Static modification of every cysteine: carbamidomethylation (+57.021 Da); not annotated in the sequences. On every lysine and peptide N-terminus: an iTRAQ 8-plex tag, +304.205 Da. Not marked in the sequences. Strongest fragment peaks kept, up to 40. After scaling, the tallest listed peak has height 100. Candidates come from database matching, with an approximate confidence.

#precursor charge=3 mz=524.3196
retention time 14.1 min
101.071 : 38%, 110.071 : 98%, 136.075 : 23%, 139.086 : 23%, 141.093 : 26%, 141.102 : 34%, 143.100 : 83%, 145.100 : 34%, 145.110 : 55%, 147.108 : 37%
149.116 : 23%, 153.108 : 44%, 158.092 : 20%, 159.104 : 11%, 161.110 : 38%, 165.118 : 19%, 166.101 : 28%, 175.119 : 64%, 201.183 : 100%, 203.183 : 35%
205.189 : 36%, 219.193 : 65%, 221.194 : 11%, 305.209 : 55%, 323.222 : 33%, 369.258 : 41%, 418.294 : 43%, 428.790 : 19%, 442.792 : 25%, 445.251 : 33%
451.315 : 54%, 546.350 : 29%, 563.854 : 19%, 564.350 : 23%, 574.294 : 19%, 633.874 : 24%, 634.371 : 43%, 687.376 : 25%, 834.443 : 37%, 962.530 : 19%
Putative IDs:
#1 KFIEAAQR (prob. 99%)
Modifications: only the fixed ones
Formula: C57[13C]14H119N19[15N]2O18
Monoisotopic mass: 1569.9452 Da
Mass error: -5.3 ppm
Bond coverage: 5 of 7
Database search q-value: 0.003
Precursor neutral mass: 1569.937 Da
Stretches of unproven order: A5-Q7
Identified fragments: 101.071 is immonium Q; 158.092 is y1-17; 175.119 is y1; 305.209 is tag ion; 369.258 is b1^2; 442.792 is b2^2; 445.251 is y4; 563.854 is b4^2; 574.294 is y5; 687.376 is y6; 834.443 is y7

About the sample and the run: Enzymatic digestion was performed using trypsin. Source instrument: Q Exactive.